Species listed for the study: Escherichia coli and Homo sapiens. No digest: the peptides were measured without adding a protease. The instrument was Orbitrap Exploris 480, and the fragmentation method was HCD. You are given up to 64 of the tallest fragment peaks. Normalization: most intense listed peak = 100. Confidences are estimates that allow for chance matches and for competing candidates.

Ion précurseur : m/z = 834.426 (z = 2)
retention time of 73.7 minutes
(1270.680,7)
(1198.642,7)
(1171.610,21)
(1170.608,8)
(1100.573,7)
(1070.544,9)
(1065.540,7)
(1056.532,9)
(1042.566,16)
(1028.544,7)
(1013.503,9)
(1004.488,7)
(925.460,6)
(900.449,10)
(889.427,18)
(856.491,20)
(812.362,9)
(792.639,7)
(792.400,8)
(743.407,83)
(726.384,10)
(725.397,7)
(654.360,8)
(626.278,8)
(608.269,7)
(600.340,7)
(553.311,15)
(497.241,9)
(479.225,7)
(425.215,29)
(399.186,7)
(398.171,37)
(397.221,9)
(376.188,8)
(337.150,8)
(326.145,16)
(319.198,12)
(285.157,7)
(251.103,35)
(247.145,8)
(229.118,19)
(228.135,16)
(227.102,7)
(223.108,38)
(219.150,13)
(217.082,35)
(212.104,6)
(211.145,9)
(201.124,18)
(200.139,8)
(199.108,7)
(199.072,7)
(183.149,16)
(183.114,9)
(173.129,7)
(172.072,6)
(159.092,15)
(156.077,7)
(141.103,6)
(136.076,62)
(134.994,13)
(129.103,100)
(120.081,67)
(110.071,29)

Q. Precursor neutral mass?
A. 1666.837 Da, the result of (m/z minus 1.00728) times 2.

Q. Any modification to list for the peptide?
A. Nope.

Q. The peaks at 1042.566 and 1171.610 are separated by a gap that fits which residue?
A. The match is glutamate (E): gap 129.044, residue mass 129.043.

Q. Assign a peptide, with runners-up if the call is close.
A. SYFVEWIPNNVKTA
Match confidence: near certain

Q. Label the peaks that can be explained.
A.
Imm-F: 120.081
Imm-Y: 136.076
Imm-W: 159.092
internal IP-CO: 183.149
internal VE-CO: 201.124
internal IP: 211.145
internal PN: 212.104
internal FV-CO: 219.150
a2: 223.108
internal VE: 229.118
internal FV: 247.145
b2: 251.103
y3: 319.198
internal PNN: 326.145
internal FVE: 376.188
internal WIP: 397.221
b3: 398.171
internal PNNV: 425.215
b4-H2O: 479.225
b4: 497.241
internal PNNVK: 553.311
b5-H2O: 608.269
b5: 626.278
internal PNNVKT: 654.360
y7-H2O: 725.397
y7-NH3: 726.384
y7: 743.407
b6: 812.362
y8: 856.491
b8-H2O: 1004.488
y9: 1042.566
y10: 1171.610
y11: 1270.680

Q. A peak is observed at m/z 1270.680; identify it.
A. The m/z 1270.680 peak is y11, meaning the last 11 residues (VEWIPNNVKTA), charge 1+.